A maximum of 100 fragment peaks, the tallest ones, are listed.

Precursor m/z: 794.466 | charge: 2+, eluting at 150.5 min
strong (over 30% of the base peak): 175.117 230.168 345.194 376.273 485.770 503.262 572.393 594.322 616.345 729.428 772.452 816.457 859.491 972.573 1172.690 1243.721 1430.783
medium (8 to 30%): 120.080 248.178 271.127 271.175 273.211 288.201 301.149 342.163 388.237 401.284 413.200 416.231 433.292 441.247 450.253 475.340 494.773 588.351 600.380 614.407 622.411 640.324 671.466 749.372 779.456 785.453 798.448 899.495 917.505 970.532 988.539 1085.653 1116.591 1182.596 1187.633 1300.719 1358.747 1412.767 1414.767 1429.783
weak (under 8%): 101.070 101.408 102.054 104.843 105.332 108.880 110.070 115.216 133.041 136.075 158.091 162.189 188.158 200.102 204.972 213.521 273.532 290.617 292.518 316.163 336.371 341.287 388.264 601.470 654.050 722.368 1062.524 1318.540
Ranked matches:
1. (tmt)-DASLLSTAQALLR: almost certain
Mods: a TMT 6/10/11-plex tag on the N-terminus
Monoisotopic mass: 1586.9195 Da
Taxon: Felis catus
Residues whose order the peaks leave open: none
Interpreted peaks: Q immonium = 101.070, y1-NH3 = 158.091, y1 = 175.117, int(AQ) = 200.102, tag ion = 230.168, y2-NH3 = 271.175, y2 = 288.201, int(TAQ) = 301.149, b1 = 345.194, a2 = 388.237, y3 = 401.284, b2 = 416.231, b3 = 503.262, a4 = 588.351, y5 = 600.380, b4 = 616.345, b5 = 729.428, y7 = 772.452, precursor-H2O++ = 785.453, b6-H2O = 798.448, b6 = 816.457, y8 = 859.491, b7-H2O = 899.495, b7 = 917.505, b8-H2O = 970.532, y9 = 972.573, b8 = 988.539, y10 = 1085.653, b9 = 1116.591, y11 = 1172.690, b10 = 1187.633, y12 = 1243.721, b11 = 1300.719

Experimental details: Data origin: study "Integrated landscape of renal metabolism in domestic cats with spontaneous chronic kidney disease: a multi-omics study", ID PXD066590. The origin of the sample is Felis catus. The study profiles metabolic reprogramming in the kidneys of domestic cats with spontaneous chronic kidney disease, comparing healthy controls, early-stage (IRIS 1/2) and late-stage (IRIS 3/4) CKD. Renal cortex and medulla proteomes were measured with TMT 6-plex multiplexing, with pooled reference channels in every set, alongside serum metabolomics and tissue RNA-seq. Conditions of this sample: material: kidney cortex. The sample was digested using trypsin. Spectra were acquired on Orbitrap Fusion Lumos.